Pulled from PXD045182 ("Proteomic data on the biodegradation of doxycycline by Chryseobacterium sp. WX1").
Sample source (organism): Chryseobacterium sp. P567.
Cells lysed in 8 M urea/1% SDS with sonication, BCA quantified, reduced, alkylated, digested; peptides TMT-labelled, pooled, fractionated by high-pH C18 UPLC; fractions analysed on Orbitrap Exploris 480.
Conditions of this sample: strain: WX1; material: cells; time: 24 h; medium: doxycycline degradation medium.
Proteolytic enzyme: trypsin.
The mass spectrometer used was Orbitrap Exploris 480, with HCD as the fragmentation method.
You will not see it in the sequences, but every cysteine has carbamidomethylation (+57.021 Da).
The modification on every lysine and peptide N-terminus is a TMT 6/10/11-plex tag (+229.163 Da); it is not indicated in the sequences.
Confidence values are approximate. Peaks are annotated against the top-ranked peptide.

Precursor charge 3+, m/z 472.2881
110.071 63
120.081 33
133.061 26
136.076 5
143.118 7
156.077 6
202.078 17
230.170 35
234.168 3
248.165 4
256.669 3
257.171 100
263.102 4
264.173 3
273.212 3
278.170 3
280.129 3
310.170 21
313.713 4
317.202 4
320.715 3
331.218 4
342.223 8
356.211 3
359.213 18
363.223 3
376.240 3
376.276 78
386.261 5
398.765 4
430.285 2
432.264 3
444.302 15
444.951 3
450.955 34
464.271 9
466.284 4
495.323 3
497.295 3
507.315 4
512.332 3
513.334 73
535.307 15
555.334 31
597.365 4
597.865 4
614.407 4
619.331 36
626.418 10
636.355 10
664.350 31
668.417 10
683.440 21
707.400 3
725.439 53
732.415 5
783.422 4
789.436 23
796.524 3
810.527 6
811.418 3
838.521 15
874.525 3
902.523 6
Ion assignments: [(110.071, "Imm-H"), (230.170, "cleaved tag"), (257.171, "y2(2+)"), (313.713, "y3(2+)"), (331.218, "a1"), (342.223, "y4(2+)"), (359.213, "b1"), (376.276, "y1"), (398.765, "y5(2+)"), (444.302, "a2"), (450.955, "parent-64(3+)"), (466.284, "parent-18(3+)"), (495.323, "y2-18"), (513.334, "y2"), (555.334, "b3-64"), (619.331, "b3"), (626.418, "y3"), (668.417, "b4-64"), (683.440, "y4"), (725.439, "b5-64"), (732.415, "b4"), (789.436, "b5"), (796.524, "y5"), (838.521, "b6-64"), (874.525, "a6"), (902.523, "b6")]
Possible sequences: {"EIM[Oxidation]IGIHK": 0.99}
Chemical formula: C58[13C]8H113N13[15N]2O16S | Calculated mass: 1413.8420 Da | Bond coverage: 6 of 7 | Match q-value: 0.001 | Measured neutral mass: 1413.842 Da | Residues the ladder does not order: I2-M3